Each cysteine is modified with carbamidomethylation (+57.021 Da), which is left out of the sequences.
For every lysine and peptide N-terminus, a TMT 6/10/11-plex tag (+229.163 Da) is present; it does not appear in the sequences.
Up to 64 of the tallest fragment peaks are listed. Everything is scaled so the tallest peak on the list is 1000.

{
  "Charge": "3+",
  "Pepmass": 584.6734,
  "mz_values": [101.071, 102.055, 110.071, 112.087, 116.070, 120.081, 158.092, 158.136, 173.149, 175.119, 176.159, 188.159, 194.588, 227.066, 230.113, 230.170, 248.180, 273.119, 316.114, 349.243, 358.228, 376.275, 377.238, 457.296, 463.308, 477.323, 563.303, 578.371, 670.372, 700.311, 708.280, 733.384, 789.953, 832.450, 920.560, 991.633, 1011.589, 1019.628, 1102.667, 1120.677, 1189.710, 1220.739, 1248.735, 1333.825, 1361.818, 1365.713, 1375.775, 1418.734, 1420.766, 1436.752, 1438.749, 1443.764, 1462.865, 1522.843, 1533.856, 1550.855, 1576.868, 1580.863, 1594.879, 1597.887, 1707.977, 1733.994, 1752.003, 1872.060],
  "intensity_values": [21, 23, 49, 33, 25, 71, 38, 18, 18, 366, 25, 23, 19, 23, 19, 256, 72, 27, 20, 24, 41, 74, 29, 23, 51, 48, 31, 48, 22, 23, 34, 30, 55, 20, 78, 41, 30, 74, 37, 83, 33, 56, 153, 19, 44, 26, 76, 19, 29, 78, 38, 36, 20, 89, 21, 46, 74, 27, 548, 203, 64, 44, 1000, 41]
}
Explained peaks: y1 = 175.119, y6 = 733.384, y7 = 832.450, y8 = 1189.710, y10 = 1375.775, b1 = 377.238, b3 = 563.303, b4 = 920.560, b5 = 1019.628, b6 = 1120.677, b7 = 1248.735, b8 = 1361.818, b9 = 1462.865, y1-17 = 158.092, y2-17 = 273.119, b6-18 = 1102.667, a1 = 349.243, a5 = 991.633, a7 = 1220.739, a8 = 1333.825, p = 1752.003, imm. Q = 101.071, imm. E = 102.055, imm. R-17 = 112.087, imm. F = 120.081, cleaved tag = 230.170
Likeliest peptide: FGEKVTQLTDR (prob. 0.99)
Chemical formula: C72[13C]8H132N18[15N]2O23; Calculated monoisotopic mass: 1750.9983 Da; Intensity explained: 56%; Backbone bonds with an ion: 9 of 10; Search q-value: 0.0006; Protein match: Desmoplakin (DSP, P15924); Position in protein: 856-866

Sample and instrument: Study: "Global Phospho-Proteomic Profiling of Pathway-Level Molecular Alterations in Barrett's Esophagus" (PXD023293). The sample was prepared from Homo sapiens. Sample conditions: material: esophageal biopsy; multiplexed: Barrett's esophagus, paired adjacent normal and non-Barrett's control biopsies. Protease for the digest: trypsin. For these measurements the instrument was Q Exactive HF-X. The software merged each recognised isotope cluster into one peak at charge 1.